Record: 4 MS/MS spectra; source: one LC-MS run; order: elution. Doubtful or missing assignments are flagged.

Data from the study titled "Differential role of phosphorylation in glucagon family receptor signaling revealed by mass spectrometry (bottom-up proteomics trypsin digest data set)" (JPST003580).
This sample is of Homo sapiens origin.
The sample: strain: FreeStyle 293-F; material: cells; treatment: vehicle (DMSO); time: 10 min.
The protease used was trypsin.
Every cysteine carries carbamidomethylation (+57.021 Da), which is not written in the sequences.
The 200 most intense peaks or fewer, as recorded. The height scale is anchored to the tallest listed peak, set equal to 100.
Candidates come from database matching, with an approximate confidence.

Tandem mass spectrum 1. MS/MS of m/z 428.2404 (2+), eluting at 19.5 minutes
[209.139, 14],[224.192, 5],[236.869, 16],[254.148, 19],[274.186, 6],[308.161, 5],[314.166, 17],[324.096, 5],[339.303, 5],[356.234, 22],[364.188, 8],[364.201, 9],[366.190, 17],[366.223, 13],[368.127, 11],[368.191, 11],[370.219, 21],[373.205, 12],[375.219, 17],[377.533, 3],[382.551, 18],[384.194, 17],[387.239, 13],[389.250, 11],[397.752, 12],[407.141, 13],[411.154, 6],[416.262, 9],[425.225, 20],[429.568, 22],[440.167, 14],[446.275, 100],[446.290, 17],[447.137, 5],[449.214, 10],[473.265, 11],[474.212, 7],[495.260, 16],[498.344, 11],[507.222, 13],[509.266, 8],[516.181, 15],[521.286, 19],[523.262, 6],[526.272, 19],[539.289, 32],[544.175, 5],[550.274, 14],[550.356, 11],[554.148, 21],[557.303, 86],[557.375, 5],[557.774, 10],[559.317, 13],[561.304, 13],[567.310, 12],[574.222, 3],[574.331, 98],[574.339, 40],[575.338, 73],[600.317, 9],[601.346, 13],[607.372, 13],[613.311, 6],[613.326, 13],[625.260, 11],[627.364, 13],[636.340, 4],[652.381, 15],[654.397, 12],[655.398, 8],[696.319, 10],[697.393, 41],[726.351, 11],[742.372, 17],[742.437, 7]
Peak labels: nothing assigned
Call: unknown

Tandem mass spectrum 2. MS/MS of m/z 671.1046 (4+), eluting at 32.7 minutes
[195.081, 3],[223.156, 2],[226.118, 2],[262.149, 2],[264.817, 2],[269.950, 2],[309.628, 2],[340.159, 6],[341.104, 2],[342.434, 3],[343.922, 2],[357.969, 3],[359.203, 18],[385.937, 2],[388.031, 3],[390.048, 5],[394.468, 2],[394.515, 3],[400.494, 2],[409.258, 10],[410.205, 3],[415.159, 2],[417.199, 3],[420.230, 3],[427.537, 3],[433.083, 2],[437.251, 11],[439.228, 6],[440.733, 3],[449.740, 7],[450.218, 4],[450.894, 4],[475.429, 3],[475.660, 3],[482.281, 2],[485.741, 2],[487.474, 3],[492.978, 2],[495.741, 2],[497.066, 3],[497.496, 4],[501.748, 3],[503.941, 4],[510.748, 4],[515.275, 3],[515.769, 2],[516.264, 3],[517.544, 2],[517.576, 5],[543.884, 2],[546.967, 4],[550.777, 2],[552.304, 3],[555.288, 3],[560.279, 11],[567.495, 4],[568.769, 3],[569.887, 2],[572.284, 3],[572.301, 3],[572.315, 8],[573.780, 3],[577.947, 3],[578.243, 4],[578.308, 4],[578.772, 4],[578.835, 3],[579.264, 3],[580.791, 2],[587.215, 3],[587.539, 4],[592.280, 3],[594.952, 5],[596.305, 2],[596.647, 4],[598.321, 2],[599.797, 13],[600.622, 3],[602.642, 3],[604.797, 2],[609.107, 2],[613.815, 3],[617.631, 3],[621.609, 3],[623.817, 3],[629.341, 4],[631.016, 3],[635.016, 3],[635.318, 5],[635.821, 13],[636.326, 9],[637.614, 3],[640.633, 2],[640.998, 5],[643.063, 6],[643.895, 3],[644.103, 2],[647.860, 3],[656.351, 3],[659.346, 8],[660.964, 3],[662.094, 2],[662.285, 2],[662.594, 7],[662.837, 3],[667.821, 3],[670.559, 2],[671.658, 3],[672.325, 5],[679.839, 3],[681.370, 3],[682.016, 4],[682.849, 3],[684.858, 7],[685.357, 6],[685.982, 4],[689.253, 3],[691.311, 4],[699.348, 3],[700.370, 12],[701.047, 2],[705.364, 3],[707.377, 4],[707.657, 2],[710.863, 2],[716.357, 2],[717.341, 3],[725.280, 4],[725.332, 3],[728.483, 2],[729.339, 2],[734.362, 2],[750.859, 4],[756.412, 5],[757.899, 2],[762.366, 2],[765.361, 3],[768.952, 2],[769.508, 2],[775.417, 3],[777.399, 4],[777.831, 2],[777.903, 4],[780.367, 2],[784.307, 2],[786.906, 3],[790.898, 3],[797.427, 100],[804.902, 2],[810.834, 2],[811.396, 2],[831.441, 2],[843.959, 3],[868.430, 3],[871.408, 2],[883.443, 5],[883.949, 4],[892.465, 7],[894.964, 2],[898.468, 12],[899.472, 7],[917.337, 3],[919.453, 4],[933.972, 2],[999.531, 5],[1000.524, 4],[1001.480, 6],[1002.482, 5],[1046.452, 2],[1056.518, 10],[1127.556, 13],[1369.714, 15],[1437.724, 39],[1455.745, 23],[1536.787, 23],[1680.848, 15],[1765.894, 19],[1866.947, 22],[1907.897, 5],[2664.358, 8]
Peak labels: PQ internal = 226.118, y2 = 262.149, PQN internal = 340.159, y3 = 359.203, a4 = 409.258, b4 = 437.251, PQNV internal = 439.228, y8-18^2+ = 440.733, y8^2+ = 449.740, y5-17 = 555.288, y5 = 572.315, y24^4+ = 596.305, b13^2+ = 599.797, y11^2+ = 613.815, b14^2+ = 635.318, b15^2+ = 684.858, b15^2+ isotope = 685.357, y6 = 700.370, b8 = 775.417, y7 = 797.427, b19-18^2+ = 883.443, b19-18^2+ isotope = 883.949, b19^2+ = 892.465, y8 = 898.468, y8 isotope = 899.472, b10 = 919.453, b20-18^2+ = 933.972, y9 = 999.531, b11 = 1056.518, b12 = 1127.556, b16-18 = 1437.724, b16 = 1455.745, b17-18 = 1536.787, b19-18 = 1765.894, b20-18 = 1866.947
Call: SVLHPPGSGSHAAAVSVQTTPQNVPSR
Probability: 0.99
Matched intensity: 46%
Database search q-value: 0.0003
Taxon: Homo sapiens
Residues the ladder does not order: S1-L3, P5-S8, G9-S10, V17-Q18, N23-V24, S26-R27

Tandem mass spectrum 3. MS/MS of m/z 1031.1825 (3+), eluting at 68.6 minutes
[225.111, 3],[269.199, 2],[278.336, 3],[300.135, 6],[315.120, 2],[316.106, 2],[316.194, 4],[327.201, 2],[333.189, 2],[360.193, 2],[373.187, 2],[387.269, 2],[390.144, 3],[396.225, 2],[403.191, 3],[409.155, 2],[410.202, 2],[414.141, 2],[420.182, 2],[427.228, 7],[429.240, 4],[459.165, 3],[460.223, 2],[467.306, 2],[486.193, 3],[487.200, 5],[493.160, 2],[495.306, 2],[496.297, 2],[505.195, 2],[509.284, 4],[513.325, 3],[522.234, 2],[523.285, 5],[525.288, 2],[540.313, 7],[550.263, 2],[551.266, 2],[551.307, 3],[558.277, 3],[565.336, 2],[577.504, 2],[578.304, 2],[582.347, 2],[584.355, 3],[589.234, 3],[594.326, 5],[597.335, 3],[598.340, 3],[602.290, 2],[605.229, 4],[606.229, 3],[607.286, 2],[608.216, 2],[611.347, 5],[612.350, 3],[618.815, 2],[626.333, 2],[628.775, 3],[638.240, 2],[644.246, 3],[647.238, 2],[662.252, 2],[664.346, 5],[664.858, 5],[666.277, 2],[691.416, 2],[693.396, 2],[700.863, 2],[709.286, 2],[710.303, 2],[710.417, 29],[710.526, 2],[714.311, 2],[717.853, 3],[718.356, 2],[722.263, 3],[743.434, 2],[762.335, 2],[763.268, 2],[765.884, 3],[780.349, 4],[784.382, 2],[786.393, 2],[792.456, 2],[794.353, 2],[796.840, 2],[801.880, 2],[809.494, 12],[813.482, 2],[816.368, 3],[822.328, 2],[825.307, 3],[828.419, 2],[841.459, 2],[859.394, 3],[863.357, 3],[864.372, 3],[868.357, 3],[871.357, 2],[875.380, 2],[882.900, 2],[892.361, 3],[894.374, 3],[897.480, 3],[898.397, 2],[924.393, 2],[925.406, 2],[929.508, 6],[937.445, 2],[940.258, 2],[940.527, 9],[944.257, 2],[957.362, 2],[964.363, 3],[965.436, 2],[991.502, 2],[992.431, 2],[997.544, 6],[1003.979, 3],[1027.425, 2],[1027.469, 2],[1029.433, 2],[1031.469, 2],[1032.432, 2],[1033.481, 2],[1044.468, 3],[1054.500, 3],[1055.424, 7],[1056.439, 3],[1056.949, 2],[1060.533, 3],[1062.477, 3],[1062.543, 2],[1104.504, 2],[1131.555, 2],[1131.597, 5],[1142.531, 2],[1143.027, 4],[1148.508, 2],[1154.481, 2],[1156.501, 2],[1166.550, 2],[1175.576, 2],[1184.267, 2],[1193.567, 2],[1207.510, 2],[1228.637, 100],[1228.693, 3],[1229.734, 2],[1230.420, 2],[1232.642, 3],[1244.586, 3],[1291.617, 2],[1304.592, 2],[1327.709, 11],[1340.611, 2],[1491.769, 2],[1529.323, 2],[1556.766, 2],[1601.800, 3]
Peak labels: PAM internal = 300.135, YVP internal = 360.193, y3 = 387.269, CTAG internal = 390.144, b4-17 = 410.202, b4 = 427.228, b5-17 = 523.285, b5 = 540.313, b6-17 = 594.326, b6 = 611.347, b6 isotope = 612.350, y12^2+ = 664.346, b7-17 = 693.396, b7 = 710.417, y6 = 743.434, b8-17 = 792.456, b8 = 809.494, y8 = 929.508, b9 = 940.527, b10 = 997.544, y9 = 1060.533, y10 = 1131.597, y11 = 1228.637, b12 = 1244.586, y12 = 1327.709, b17 = 1601.800
Call: NIAQIAVVMGSCTAGGAYVPAMADENIIVR
Probability: 0.99
Matched intensity: 43%
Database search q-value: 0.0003
Taxon: Homo sapiens
Residues the ladder does not order: N1-Q4, S11-C12, T13-A17, A23-D24, E25-I27, I28-R30

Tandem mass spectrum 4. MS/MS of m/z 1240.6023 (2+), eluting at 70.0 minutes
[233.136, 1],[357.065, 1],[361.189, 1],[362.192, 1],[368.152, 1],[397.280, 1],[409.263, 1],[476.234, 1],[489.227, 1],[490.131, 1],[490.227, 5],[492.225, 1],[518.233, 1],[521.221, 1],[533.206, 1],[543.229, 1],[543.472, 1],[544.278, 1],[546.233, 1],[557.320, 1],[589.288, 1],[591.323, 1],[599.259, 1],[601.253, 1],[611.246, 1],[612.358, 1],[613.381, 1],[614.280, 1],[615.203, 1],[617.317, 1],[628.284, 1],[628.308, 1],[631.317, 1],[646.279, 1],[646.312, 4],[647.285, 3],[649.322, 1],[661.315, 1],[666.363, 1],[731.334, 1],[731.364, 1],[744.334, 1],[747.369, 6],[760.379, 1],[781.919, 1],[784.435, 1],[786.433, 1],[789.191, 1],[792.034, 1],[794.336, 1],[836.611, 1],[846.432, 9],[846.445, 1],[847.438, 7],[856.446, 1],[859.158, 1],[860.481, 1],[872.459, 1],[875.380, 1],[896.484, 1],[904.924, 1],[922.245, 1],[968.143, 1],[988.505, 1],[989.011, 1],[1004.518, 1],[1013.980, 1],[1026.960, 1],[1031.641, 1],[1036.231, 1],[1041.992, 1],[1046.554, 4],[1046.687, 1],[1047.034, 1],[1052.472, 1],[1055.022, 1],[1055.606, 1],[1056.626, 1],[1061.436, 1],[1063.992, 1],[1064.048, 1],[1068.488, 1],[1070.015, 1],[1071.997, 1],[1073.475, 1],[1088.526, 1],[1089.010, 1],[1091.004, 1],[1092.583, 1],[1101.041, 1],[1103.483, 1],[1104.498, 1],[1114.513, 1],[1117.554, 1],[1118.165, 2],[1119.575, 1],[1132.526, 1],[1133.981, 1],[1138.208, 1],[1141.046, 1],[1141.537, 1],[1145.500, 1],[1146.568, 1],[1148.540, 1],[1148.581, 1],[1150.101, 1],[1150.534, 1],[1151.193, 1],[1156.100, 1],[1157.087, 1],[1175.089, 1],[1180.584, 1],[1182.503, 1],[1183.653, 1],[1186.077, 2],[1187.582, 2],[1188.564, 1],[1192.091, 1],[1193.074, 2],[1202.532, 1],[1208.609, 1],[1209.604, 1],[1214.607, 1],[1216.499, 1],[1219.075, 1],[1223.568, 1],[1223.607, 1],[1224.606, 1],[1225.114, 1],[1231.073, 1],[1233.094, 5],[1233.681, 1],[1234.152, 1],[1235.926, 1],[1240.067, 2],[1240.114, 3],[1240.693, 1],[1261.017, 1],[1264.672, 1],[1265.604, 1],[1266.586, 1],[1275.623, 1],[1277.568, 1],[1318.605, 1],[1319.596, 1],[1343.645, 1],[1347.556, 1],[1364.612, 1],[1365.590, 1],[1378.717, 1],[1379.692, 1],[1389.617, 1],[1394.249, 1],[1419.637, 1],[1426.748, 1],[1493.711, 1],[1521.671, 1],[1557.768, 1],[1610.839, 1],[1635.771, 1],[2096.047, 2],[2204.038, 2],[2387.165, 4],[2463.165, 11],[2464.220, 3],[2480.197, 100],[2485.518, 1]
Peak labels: y3 = 361.189, y3 isotope = 362.192, b4-18 = 368.152, y4 = 490.227, b5 = 533.206, y5 = 589.288, b6-18 = 628.284, y6-18 = 628.308, b6 = 646.279, y6 = 646.312, y7 = 747.369, y8 = 846.432, y8 isotope = 847.438, b8 = 872.459, y10 = 1046.554, y21-17^2+ = 1132.526, y21^2+ = 1141.046, p-64^2+ = 1208.609, y12 = 1264.672, y13 = 1378.717, y14 = 1493.711, b14 = 1521.671, p = 2480.197
Call: QAADM[Oxidation]ILLDDNFASIVTGVEEGR
Probability: 0.90
Matched intensity: 52%
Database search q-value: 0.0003
Residues the ladder does not order: Q1-A2, A3-M5, F12-A13, E21-R23